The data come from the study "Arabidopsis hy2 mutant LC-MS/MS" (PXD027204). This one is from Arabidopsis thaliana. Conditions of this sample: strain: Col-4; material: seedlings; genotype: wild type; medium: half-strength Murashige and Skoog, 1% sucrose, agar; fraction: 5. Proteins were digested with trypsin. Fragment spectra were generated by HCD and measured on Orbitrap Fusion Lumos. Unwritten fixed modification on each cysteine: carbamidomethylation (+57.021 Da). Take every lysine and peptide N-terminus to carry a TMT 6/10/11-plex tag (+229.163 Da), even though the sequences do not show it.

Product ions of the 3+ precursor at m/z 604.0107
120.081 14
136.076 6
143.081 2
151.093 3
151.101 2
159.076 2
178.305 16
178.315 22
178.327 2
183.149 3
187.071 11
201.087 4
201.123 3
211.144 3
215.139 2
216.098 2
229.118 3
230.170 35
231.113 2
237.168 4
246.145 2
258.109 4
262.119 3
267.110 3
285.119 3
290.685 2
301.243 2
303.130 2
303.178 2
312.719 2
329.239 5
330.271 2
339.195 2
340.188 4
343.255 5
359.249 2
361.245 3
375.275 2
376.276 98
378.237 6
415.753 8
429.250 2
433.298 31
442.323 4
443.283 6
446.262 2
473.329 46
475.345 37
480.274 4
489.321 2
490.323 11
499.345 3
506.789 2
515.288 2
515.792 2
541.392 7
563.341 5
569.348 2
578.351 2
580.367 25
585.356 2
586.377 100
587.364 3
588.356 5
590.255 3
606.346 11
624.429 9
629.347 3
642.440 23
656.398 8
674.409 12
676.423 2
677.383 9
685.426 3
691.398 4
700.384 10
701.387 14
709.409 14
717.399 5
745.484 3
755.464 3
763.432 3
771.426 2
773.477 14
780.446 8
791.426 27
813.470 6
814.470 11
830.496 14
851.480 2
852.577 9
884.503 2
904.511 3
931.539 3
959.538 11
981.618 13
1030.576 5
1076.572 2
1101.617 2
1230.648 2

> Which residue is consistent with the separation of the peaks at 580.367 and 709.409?
gap=129.042; residue=glutamate (E); residue mass=129.043

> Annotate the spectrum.
* 120.08 = F immonium
* 230.17 = tag ion
* 258.11 = int GEA
* 290.69 = y3++
* 343.26 = b1
* 359.25 = y1-NH3
* 376.28 = y1
* 433.30 = y2
* 490.32 = b2
* 563.34 = y3-NH3
* 580.37 = y3
* 656.40 = b4-H2O
* 674.41 = b4
* 691.40 = y4-H2O
* 709.41 = y4
* 745.48 = a5
* 755.46 = b5-H2O
* 773.48 = b5
* 780.45 = y5
* 830.50 = b6
* 851.48 = y6
* 959.54 = b7
* 1030.58 = b8
* 1101.62 = b9
* 1230.65 = b10

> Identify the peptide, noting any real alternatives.
IFPSVGEAAEFGK (99%)
Likely also present: VLVTPLELEDPK [z=3] - b2 442.32, y2 473.33, b3 541.39, y3 588.36, b4 642.44, y4 717.40, b6 852.58, b7 981.62